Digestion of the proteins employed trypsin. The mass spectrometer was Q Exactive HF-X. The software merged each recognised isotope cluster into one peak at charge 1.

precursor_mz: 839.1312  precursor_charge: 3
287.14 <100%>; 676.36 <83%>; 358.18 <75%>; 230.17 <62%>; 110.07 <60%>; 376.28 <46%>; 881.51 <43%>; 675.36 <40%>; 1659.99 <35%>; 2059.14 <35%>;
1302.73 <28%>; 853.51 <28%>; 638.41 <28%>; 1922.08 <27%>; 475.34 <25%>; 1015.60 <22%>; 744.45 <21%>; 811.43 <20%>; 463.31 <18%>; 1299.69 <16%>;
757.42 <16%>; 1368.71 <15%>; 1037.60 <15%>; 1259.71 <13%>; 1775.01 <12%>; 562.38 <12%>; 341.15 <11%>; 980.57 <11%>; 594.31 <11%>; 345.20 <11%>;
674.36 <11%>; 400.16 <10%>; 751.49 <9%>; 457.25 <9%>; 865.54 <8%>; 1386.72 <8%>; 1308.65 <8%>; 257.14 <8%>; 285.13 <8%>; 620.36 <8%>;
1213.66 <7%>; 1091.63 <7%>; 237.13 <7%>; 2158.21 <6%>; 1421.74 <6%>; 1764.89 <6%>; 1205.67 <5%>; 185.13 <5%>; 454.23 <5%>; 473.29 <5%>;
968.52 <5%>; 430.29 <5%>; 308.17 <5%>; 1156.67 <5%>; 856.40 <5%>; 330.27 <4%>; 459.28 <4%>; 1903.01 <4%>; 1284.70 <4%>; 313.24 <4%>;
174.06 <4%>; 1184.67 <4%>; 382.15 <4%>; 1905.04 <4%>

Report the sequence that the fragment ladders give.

The precursor, m/z 839.1312 with charge state 3+, has neutral mass 2514.372 Da.

The y series goes from the C-terminus, and its starting value is water plus a proton (19.018):
y1 376.28: +357.26 = K(+229.16)
y2 475.34: +99.06 = V
y3 638.41: +163.07 = Y
y4 751.49: +113.08 = L/I
y5 865.54: +114.05 = N
y7 1091.63: +226.09 = perhaps E + P (order unknown)
y? 1205.67: +114.04 = a mass that would fit N, or G + G
y? 1302.73: +97.06 = P
y? 1659.99: +357.26 = K(+229.16)
y? 1775.01: +115.02 = D
y? 1922.08: +147.07 = F
y? 2059.14: +137.06 = H
y? 2158.21: +99.07 = V
Whole peptide (MH+) minus the last y ion: 357.17 = a gap that this step does not resolve

Reading from the N-terminal end, the b series starts at a proton (1.007):
b1 174.06: +173.05 = M with the terminal +42.01
b2 287.14: +113.08 = L/I
b3 358.18: +71.04 = A
b4 457.25: +99.07 = V
b5 594.31: +137.06 = H
b7 856.40: +262.09 = perhaps D + F, or M + M (order unknown)
b8 1213.66: +357.26 = K(+229.16)
b? 1764.89: +551.23 = a gap that this step does not resolve

From these steps alone: (+42.01)-MLAVHFDK(+229.16)P[114.04 Da][226.09 Da]NLYVK(+229.16). I and L are not distinguished.

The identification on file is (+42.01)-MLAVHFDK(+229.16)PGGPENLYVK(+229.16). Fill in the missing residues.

114.04: GG, 114.043 by calculation
226.09: PE, 226.095 by calculation
Total: 2514.371 Da calculated, 2514.372 Da from the precursor.

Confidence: 99%
Peaks accounted for: 110.07 is imm H | 174.06 is b1 | 185.13 is int. LA | 230.17 is whole tag | 237.13 is int. VH | 257.14 is int. HF-CO | 285.13 is int. HF | 287.14 is b2 | 308.17 is int. AVH | 341.15 is int. PEN | 358.18 is b3 | 376.28 is y1 | 400.16 is int. HFD | 454.23 is int. PENL | 457.25 is b4 | 473.29 is int. DK(+229.16) | 475.34 is y2 | 594.31 is b5 | 620.36 is int. FDK(+229.16) | 638.41 is y3 | 675.36 is b10-H2O++ | 751.49 is y4 | 757.42 is int. HFDK(+229.16) | 856.40 is b7 | 865.54 is y5 | 1091.63 is y7 | 1205.67 is y9 | 1213.66 is b8 | 1302.73 is y10 | 1659.99 is y11 | 1764.89 is b14 | 1775.01 is y12 | 1905.04 is y13-NH3 | 1922.08 is y13 | 2059.14 is y14 | 2158.21 is y15